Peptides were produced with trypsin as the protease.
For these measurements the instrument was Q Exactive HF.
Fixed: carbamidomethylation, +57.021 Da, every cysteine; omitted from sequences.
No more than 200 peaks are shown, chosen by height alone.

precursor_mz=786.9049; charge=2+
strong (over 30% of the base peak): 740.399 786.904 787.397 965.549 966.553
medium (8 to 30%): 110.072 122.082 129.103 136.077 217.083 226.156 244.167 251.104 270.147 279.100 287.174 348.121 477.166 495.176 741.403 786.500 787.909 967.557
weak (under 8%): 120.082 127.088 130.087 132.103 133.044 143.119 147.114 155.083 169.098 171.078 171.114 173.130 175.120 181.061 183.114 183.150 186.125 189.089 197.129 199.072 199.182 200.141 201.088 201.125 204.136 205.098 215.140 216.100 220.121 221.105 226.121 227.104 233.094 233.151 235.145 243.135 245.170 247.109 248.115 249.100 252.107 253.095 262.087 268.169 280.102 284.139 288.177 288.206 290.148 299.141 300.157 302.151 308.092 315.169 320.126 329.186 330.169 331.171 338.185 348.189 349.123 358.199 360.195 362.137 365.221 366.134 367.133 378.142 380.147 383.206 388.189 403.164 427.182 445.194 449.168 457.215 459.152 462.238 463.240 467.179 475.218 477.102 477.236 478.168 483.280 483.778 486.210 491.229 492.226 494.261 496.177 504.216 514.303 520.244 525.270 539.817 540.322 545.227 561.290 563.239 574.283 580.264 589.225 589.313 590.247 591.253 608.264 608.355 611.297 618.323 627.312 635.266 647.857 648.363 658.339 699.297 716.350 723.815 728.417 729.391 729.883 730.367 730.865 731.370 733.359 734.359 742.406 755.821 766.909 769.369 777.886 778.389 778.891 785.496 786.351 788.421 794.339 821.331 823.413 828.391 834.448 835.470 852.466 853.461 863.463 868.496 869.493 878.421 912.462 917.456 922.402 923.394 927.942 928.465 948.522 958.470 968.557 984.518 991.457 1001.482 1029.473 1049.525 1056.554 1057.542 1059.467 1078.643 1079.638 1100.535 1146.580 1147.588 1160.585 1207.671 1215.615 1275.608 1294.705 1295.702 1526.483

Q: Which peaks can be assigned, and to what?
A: 132.103: y(1) +I, 358.199: y(3) +PE, 514.303: y(4) +R, 740.399: y(6) +PE, 868.496: y(7) +K, 965.549: y(8) +P, 483.280: y(8)++, 1078.643: y(9) +L, 539.817: y(9)++, 1207.671: y(10) +E, 1294.705: y(11) +S, 647.857: y(11)++, 729.391: y(12)++ +Y, 279.100: b(2) +DY, 366.134: b(3) +S, 495.176: b(4) +E, 608.264: b(5) +L, 1215.615: b(10), 243.135: y(2)-H2O, 948.522: y(8)-NH3, 348.121: b(3)-H2O, 477.166: b(4)-H2O, 590.247: b(5)-H2O, 912.462: b(8)-H2O, 457.215: b(8)-NH3++, 251.104: a(2), 467.179: a(4), 580.264: a(5), 777.886: p-H2O++, 778.389: p-NH3++, 786.904: p++, 189.089: internal SE-CO, 199.072: internal SE-H2O, 217.083: internal SE, 226.156: internal PK, 227.104: internal PE, 330.169: internal SEL, 362.137: internal YSE-H2O, 380.147: internal YSE, 383.206: internal PER, 608.355: internal PKPER, 136.077: imm. Y, 252.107: a(2) isotope, 280.102: b(2) isotope, 331.171: internal SEL isotope, 349.123: b(3)-H2O isotope, 478.168: b(4)-H2O isotope, 483.778: y(8)++ isotope, 496.177: b(4) isotope, 540.322: y(9)++ isotope, 591.253: b(5)-H2O isotope, 648.363: y(11)++ isotope, 741.403: y(6) isotope, 742.406: y(6) 2nd isotope, 778.891: p-NH3++ isotope, 869.493: y(7) isotope, 966.553: y(8) isotope, 967.557: y(8) 2nd isotope, 968.557: y(8) 3rd isotope, 1079.638: y(9) isotope

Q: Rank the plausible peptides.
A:
1. DYSELPKPERPEI (very strong, 99%)

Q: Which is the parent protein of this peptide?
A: NADH dehydrogenase 1 alpha subcomplex (Q4PM95, Ixodes scapularis), residues 69 to 81 (not unique: other genes encoding it, 1).